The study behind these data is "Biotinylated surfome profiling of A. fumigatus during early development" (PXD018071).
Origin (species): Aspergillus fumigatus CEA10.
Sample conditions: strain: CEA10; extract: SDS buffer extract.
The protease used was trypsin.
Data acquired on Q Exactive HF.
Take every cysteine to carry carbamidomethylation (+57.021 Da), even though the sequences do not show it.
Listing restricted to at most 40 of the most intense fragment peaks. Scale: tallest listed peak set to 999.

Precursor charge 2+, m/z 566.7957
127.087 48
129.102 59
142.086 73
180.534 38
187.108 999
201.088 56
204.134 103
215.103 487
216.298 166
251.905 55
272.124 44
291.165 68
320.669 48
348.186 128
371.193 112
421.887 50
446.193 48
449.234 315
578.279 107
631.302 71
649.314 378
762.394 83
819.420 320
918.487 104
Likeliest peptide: DVVGIAETGSGK (confidence 99%)
Calculated monoisotopic mass: 1131.5772 Da
Matched intensity: 86%
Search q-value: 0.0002
Taxon: Aspergillus fumigatus
Observed mass: 1131.577 Da
Residues the ladder does not order: D1-V2, G11-K12
Assigned peaks: 129.102 y1-H2O, 187.108 a2, 201.088 int. AE, 204.134 y2, 215.103 b2, 291.165 y3, 348.186 y4, 371.193 b4, 449.234 y5, 578.279 y6, 631.302 y7-H2O, 649.314 y7, 762.394 y8, 819.420 y9, 918.487 y10